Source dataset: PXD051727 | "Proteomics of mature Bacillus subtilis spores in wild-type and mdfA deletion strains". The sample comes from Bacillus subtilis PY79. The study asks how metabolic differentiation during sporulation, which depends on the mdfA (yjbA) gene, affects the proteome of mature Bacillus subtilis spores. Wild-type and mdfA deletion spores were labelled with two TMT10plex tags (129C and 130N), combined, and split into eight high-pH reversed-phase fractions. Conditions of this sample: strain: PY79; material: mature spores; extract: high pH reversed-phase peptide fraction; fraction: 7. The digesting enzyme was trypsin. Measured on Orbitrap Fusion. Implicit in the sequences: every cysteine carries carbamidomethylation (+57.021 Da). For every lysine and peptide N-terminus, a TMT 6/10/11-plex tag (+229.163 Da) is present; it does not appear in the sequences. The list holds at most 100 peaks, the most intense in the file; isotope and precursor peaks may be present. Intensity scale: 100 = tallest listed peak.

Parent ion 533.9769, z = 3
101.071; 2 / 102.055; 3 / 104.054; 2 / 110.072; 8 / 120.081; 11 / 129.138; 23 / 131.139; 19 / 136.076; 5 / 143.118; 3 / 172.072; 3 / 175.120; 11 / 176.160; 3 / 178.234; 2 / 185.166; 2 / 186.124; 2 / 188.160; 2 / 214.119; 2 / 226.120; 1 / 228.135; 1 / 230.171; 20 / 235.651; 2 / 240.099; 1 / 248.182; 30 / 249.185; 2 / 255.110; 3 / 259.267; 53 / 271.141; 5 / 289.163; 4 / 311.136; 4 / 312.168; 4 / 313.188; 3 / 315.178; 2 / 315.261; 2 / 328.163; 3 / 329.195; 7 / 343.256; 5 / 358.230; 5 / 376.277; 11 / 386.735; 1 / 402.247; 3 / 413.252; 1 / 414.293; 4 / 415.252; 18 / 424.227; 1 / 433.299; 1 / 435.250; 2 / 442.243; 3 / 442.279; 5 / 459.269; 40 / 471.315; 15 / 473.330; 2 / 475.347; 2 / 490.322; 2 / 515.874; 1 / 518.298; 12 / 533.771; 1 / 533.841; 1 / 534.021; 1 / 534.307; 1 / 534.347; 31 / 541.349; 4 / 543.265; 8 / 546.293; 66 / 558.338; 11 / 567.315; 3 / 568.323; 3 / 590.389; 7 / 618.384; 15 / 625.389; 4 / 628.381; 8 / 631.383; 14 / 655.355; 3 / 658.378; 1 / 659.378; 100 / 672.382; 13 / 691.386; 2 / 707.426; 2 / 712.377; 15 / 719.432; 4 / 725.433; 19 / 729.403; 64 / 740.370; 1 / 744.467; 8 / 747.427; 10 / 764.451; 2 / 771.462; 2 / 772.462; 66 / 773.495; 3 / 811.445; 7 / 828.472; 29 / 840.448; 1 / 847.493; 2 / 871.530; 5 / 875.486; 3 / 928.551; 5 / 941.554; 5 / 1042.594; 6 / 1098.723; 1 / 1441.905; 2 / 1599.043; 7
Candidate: QGMLLVGNVGINR
Confidence: 99%
Modified residues: only the fixed ones; Theoretical neutral mass: 1598.9129 Da; Precursor error: -2.5 ppm; Explained intensity: 62%; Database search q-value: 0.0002
Ion assignments:
101.071,imm Q
104.054,imm M
129.138,tag reporter
131.139,tag reporter
172.072,internal GN
175.120,y1
186.124,internal NV-CO
214.119,internal NV
228.135,internal IN
230.171,whole tag
271.141,internal VGN
289.163,y2
328.163,internal GNVG
358.230,b1
402.247,y3
415.252,b2
442.243,y4-NH3
459.269,y4
518.298,a3
546.293,b3
558.338,y5
631.383,a4
655.355,y6-NH3
659.378,b4
672.382,y6
712.377,y7-NH3
729.403,y7
744.467,a5
772.462,b5
811.445,y8-NH3
828.472,y8
871.530,b6
928.551,b7
941.554,y9
1042.594,b8